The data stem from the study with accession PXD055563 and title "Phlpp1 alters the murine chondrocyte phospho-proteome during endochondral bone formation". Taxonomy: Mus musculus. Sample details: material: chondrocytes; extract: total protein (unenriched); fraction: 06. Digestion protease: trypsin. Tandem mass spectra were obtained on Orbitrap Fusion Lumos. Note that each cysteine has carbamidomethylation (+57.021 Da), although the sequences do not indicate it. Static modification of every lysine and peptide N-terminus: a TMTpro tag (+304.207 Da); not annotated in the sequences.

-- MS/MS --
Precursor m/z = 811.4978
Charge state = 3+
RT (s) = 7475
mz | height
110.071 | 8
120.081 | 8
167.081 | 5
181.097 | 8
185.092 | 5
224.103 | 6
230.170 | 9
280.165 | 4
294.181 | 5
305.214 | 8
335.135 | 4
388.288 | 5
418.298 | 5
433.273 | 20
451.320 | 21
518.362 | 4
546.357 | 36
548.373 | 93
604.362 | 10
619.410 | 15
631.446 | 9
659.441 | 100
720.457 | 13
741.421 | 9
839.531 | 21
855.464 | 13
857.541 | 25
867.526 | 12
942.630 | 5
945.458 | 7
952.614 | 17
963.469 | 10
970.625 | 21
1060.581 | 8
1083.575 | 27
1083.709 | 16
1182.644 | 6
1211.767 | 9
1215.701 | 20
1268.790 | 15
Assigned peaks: y1 +K (451.320), y2 +P (548.373), y3 +A (619.410), y4 +T (720.457), y5 +F (867.526), b1 +Q (433.273), b2 +L (546.357), b3 +L (659.441), b5 +PT (857.541), b6 +L (970.625), b7 +L (1083.709), b8 +Q (1211.767), b9 +G (1268.790), b5-H2O (839.531), b6-H2O (952.614), a2 (518.362), a3 (631.446), a6 (942.630), internal-PS-H2O (167.081), internal-PS (185.092), imm F (120.081), tag ion (305.214)
Leading candidate: QLLPTLLQGPSIFTAPK (prob. 99%)
Molecular formula: C102[13C]14H192N22[15N]4O29
Theoretical neutral mass: 2431.4700 Da
Precursor error: +0.7 ppm
Backbone bonds with an ion: 13 of 16
Source protein: Putative helicase MOV-10 (Mov10, P23249)
Measured neutral mass: 2431.472 Da
Order not fixed by the main ion series: P4-T5, P10-I12